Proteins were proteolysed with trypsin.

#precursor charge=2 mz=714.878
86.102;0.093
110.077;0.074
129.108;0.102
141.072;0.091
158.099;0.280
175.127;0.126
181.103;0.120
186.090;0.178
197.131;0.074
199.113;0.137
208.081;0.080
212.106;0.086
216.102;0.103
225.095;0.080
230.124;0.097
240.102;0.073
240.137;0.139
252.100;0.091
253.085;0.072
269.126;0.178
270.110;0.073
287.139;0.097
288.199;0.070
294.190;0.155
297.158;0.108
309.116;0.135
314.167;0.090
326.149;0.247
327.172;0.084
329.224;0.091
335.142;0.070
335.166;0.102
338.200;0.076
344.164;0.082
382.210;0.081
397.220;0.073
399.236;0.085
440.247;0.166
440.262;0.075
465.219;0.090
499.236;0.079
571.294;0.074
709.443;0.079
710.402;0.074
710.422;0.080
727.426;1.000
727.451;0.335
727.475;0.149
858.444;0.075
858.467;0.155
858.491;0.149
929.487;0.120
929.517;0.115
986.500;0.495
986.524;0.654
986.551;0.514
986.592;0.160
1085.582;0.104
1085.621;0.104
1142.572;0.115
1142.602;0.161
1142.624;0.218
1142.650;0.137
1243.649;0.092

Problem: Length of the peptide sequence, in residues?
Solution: Number of residues: 14.

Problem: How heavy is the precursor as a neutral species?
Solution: Taking the proton mass 1.00728 off the m/z and then multiplying by 2 gives 1427.741 Da.

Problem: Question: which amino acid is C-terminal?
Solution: R (arginine).

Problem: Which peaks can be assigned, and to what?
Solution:
288.20  y2 +IR
727.45  y6
858.49  y7 +M
929.52  y8 +A
986.55  y9 +G
1085.62  y10 +V
1142.62  y11 +G
1243.65  y12 +T
186.09  b2 +NA
287.14  b3 +T
344.16  b4 +G
571.29  b7 +VGA
399.24  y3-NH3
709.44  y6-H2O
710.42  y6-NH3
269.13  b3-H2O
270.11  b3-NH3
326.15  b4-H2O
158.10  a2
440.25  PTIQ internal

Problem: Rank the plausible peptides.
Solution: NATGVGAMPTIQIR
Estimated probability: 0.99